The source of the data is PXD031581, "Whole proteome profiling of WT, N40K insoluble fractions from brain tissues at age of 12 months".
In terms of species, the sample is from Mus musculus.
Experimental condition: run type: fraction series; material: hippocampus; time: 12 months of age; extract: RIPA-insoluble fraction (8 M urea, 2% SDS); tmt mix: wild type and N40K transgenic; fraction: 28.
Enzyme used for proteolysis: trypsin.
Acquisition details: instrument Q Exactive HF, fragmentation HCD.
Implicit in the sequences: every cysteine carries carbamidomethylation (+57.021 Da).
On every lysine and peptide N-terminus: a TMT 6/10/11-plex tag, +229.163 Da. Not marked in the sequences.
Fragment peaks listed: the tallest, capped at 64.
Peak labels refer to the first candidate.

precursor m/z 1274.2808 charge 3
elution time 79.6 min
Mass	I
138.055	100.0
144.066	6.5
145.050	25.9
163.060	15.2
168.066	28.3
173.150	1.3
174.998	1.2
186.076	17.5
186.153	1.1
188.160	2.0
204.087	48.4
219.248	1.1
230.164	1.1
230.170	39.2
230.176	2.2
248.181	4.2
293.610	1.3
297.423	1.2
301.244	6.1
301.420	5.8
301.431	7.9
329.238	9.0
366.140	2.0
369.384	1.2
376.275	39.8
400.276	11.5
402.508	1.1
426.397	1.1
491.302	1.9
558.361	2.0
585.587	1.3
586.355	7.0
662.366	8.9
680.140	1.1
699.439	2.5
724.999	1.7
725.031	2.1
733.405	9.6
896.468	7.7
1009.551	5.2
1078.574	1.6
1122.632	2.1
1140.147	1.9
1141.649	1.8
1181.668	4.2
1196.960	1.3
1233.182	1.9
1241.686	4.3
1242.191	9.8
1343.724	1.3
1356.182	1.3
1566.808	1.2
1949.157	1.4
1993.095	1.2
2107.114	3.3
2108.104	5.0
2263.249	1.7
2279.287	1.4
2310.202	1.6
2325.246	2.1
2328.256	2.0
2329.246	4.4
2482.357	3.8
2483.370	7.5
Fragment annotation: 376.275 y1; 491.302 y2; 662.366 y4; 733.405 y5; 896.468 y6; 1009.551 y7; 1122.632 y8; 329.238 b1; 400.276 b2; 586.355 b3; 699.439 b4; 301.244 a1; 558.361 a3; 138.055 HexNAc fragment oxonium; 144.066 HexNAc fragment oxonium; 168.066 HexNAc-2H2O oxonium; 186.076 HexNAc-H2O oxonium; 204.087 HexNAc oxonium; 366.140 HexHexNAc oxonium; 1140.147 Y0++; 1241.686 Y1++; 2279.287 Y0; 2482.357 Y1; 230.170 tag ion; 1242.191 Y1++ 13C; 2483.370 Y1 13C
Best candidate: VAWLN[Glycan:HexNAc2Hex7]RSTILYAGNDK via the M+1 peak
Conf.: 90%
Other possibilities: -
Mods: an N-glycan of composition HexNAc2Hex7 on N5
Calculated mass: 3818.8125 Da
Share of listed intensity explained: 76%
Bond coverage: 11 of 15
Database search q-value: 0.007
Order not fixed by the main ion series: N5-T8, G13-N14